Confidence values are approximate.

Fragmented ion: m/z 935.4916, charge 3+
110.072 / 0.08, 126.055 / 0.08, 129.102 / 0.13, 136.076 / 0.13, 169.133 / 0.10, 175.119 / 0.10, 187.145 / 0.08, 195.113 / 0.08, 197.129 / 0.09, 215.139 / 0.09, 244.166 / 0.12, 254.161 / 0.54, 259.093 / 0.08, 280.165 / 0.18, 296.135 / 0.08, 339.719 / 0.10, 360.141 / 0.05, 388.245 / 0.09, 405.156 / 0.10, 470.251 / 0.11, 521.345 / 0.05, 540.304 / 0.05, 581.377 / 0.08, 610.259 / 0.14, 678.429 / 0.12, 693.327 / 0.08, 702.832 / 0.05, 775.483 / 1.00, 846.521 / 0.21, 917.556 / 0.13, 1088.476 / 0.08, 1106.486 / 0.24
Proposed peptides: {"TH(+57.02)AAGDPSGPSAPVTIEELAAPPPPVLR": 0.25, "(+57.02)-THAAGDPSGPSAPVTIEELAAPPPPVLR": 0.15}
Fragment annotation, assuming the first:
y1: 175.119
y5: 581.377
y6: 678.429
y6^2: 339.719
y7: 775.483
y7^2: 388.245
y8: 846.521
y9: 917.556
b2: 296.135
b6: 610.259
b12: 1106.486
b12-H2O: 1088.476
b15-H2O^2: 693.327
internal PV-CO: 169.133
internal TI-CO: 187.145
internal PP: 195.113
internal PV: 197.129
internal TI: 215.139
internal EE: 259.093
internal PVTIE: 540.304
immonium H: 110.072

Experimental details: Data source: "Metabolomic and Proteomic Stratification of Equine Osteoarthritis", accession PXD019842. The sample was obtained from Equus caballus. Synovial fluid from horses with varying osteoarthritis severity was analysed by label-free proteomics, both native and after ProteoMiner depletion. The study aims to find protein markers that stratify osteoarthritis severity. Conditions of this sample: material: synovial fluid; extract: native (no depletion). Enzymatic digestion was performed using trypsin. The peptides were measured on Q Exactive.